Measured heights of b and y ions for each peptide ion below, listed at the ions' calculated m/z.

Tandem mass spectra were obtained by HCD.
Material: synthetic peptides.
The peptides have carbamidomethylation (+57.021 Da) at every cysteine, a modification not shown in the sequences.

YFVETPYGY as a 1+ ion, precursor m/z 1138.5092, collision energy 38
182.081:158 y(1)
239.103:187 y(2)
311.139:999 b(2)
402.166:281 y(3)
410.207:108 b(3)
499.219:319 y(4)
539.250:29 b(4)
600.266:51 y(5)

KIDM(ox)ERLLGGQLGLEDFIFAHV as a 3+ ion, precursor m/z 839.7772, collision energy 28
118.086:58 y(1)
237.129:54 y(4)²⁺
242.186:98 b(2)
255.145:999 y(2)
326.182:300 y(3)
357.213:161 b(3)
451.742:61 b(7)²⁺
473.251:405 y(4)
508.284:178 b(8)²⁺
586.335:127 y(5)
629.335:606 b(11)²⁺
630.835:80 y(11)²⁺
685.877:775 b(12)²⁺
714.387:354 b(13)²⁺
733.403:266 y(6)
770.929:339 b(14)²⁺
789.392:44 b(6)
835.451:297 b(15)²⁺
848.430:268 y(7)
892.964:356 b(16)²⁺
966.498:353 b(17)²⁺
977.473:318 y(8)
1015.560:52 b(8)
1023.040:338 b(18)²⁺
1072.582:49 b(9)
1081.059:142 y(19)²⁺
1090.557:113 y(9)
1096.575:196 b(19)²⁺
1129.603:57 b(10)
1132.093:602 b(20)²⁺
1138.573:260 y(20)²⁺
1147.578:489 y(10)
1195.115:150 y(21)²⁺
1257.662:57 b(11)
1260.662:81 y(11)

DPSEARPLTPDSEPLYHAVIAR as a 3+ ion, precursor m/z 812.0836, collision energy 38
175.119:387 y(1)
213.087:411 b(2)
246.156:86 y(2)
300.119:262 b(3)
333.706:519 y(6)²⁺
359.240:148 y(3)
377.180:25 b(7)²⁺
415.238:201 y(7)²⁺
429.162:162 b(4)
458.309:331 y(4)
471.780:63 y(8)²⁺
484.246:47 b(9)²⁺
500.199:54 b(5)
520.306:389 y(9)²⁺
529.346:979 y(5)
532.772:46 b(10)²⁺
590.286:27 b(11)²⁺
633.802:37 b(12)²⁺
656.300:111 b(6)
666.405:999 y(6)
734.383:38 y(13)²⁺
829.468:707 y(7)
866.437:109 b(8)
942.552:252 y(8)
967.484:426 b(9)
1003.545:58 y(18)²⁺
1039.605:788 y(9)
1064.537:240 b(10)
1111.582:79 y(20)²⁺
1168.647:36 y(10)
1179.564:154 b(11)
1255.679:88 y(11)
1266.596:49 b(12)
1395.639:227 b(13)
1467.759:72 y(13)

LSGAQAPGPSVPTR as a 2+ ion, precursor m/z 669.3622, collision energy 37
175.119:49 y(1)
201.123:29 b(2)
258.145:57 b(3)
276.167:3 y(2)
329.182:51 b(4)
357.201:15 y(7)²⁺
373.219:160 y(3)
405.727:54 y(8)²⁺
441.246:14 y(9)²⁺
457.241:22 b(5)
472.288:26 y(4)
528.278:21 b(6)
559.320:15 y(5)
625.330:12 b(7)
656.373:59 y(6)
682.352:4 b(8)
713.394:87 y(7)
810.447:999 y(8)
881.484:219 y(9)
1009.543:78 y(10)
1080.580:12 y(11)
1137.601:31 y(12)
1224.633:15 y(13)

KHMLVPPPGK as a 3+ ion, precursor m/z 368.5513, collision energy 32
147.113:83 y(1)
199.104:15 b(3)²⁺
199.624:57 y(4)²⁺
204.134:163 y(2)
248.150:255 y(5)²⁺
255.646:25 b(4)²⁺
266.161:194 b(2)
301.187:580 y(3)
305.181:10 b(5)²⁺
353.707:8 b(6)²⁺
397.202:151 b(3)
398.240:999 y(4)
495.293:396 y(5)
510.286:204 b(4)
594.361:6 y(6)
609.354:48 b(5)

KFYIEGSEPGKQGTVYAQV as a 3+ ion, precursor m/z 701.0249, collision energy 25
118.086:252 y(1)
246.145:423 y(2)
317.182:170 y(3)
439.234:56 b(3)
477.732:50 b(8)²⁺
480.245:90 y(4)
552.318:163 b(4)
574.309:247 y(11)²⁺
681.361:162 b(5)
682.846:43 b(12)²⁺
711.357:37 b(13)²⁺
738.382:76 b(6)
761.880:163 b(14)²⁺
811.415:999 b(15)²⁺
825.414:150 b(7)
892.946:748 b(16)²⁺
928.465:588 b(17)²⁺
954.457:694 b(8)
992.494:338 b(18)²⁺
1108.531:30 b(10)
1147.611:48 y(11)